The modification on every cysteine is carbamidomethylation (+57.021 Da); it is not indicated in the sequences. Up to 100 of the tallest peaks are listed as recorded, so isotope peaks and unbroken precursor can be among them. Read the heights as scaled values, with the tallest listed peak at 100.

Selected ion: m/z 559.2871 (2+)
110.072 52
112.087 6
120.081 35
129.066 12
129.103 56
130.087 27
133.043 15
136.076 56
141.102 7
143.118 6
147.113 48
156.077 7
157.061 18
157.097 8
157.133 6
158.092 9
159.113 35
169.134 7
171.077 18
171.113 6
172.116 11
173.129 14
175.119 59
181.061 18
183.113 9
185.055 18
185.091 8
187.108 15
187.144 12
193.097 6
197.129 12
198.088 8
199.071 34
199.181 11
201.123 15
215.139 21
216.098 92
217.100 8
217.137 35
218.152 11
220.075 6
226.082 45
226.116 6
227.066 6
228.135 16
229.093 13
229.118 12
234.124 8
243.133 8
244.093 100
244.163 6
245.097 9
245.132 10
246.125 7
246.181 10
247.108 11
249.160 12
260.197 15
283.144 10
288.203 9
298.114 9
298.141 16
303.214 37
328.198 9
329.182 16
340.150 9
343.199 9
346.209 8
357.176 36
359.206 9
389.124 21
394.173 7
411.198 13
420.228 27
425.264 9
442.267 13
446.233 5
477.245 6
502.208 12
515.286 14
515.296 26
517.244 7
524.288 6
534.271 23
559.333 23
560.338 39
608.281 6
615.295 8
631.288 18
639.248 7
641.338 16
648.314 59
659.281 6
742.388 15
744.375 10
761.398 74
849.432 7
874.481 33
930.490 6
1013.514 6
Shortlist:
1. NEIINNCLK (65%)
2. NEILNNCLK (35%)
Fragment assignments for the first candidate:
ion	m/z
y1-H2O	129.10
y1-NH3	130.09
immonium C(cam)	133.04
y1	147.11
a2	216.10
a2 isotope	217.10
b2-H2O	226.08
b2-NH3	227.07
b2	244.09
b2 isotope	245.10
y2	260.20
a3	329.18
b3-NH3	340.15
b3	357.18
internal NNC	389.12
y3	420.23
internal INNC	502.21
y4-NH3	517.24
y4	534.27
y5-NH3	631.29
y5	648.31
y6-NH3	744.38
y6	761.40
y7	874.48

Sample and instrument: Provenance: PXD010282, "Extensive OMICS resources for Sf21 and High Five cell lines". Organisms in this study: Spodoptera frugiperda and Trichoplusia ni. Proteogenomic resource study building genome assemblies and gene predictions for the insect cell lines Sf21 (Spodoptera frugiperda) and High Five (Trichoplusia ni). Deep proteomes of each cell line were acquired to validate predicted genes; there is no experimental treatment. Recorded for this sample: strain: Sf21; material: cells; extract: tryptic peptides, high pH reversed-phase prefractionated; method: MaxQuant Andromeda peak list, HCD FTMS. Proteins were digested with trypsin. Multiply charged fragments may be listed at their singly charged m/z, since the data were charge-deconvoluted.